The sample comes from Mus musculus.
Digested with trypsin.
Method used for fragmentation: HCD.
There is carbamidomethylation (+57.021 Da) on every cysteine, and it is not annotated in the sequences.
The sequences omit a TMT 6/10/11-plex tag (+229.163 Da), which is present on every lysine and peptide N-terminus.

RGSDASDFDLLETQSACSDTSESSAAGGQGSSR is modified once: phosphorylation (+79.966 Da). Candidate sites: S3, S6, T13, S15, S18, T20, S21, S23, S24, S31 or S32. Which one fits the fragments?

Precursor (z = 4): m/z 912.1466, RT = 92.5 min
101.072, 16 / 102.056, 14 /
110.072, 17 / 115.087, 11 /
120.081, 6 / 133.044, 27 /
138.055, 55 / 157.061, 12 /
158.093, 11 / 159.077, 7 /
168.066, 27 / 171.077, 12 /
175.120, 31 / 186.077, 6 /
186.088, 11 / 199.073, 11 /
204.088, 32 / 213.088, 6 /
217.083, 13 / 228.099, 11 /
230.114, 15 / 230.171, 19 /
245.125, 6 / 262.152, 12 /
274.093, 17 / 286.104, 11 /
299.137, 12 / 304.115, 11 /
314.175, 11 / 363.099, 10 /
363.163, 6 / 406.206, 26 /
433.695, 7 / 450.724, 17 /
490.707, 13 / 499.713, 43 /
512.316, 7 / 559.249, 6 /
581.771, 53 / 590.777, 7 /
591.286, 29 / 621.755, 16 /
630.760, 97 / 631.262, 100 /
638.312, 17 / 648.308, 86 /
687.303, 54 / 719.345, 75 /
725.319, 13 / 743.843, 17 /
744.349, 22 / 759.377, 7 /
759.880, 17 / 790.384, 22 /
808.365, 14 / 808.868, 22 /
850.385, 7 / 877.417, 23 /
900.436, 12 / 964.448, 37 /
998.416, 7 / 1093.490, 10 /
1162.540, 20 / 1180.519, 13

Putting the modification on S3 matches b4²⁺ at 363.163 and b4 at 725.319; putting it on S6 does not. ion(s): b7²⁺ at 499.713, b9²⁺ at 630.760 and b10²⁺ at 687.303 | fits: S3 | does not fit: T13. Fits S3, not S15: b7²⁺ at 499.713, b9²⁺ at 630.760 and b10²⁺ at 687.303. The site is S3: RGS[+79.9663]DASDFDLLETQSACSDTSESSAAGGQGSSR.

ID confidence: 99%
Assigned peaks: 101.072 (immonium Q); 102.056 (immonium E); 120.081 (immonium F); 133.044 (immonium C(cam)); 158.093 (y1-NH3); 159.077 (int(AS)); 175.120 (y1); 186.088 (int(GQ)); 199.073 (int(DT-H2O)); 217.083 (int(DT)); 230.114 (int(TQ)); 230.171 (intact tag); 245.125 (y2-NH3); 262.152 (y2); 286.104 (int(SDT-H2O)); 304.115 (int(SDT)); 314.175 (b4-H3PO4²⁺); 363.099 (int(CSD)); 363.163 (b4²⁺); 406.206 (y4); 450.724 (b7-H3PO4²⁺); 490.707 (b7-H2O²⁺); 499.713 (b7²⁺); 512.316 (b3-H3PO4); 581.771 (b9-H3PO4²⁺); 591.286 (y6); 621.755 (b9-H2O²⁺); 630.760 (b9²⁺); 631.262 (b9²⁺+i); 638.312 (b10-H3PO4²⁺); 648.308 (y7); 687.303 (b10²⁺); 719.345 (y8); 725.319 (b4); 743.843 (b11²⁺); 744.349 (b11²⁺+i); 759.377 (b12-H3PO4²⁺); 790.384 (y9); 808.365 (b12²⁺); 808.868 (b12²⁺+i); 850.385 (b13-NH3²⁺); 877.417 (y10); 900.436 (b7-H3PO4); 964.448 (y11); 998.416 (b7); 1093.490 (y12); 1162.540 (b9-H3PO4); 1180.519 (y13)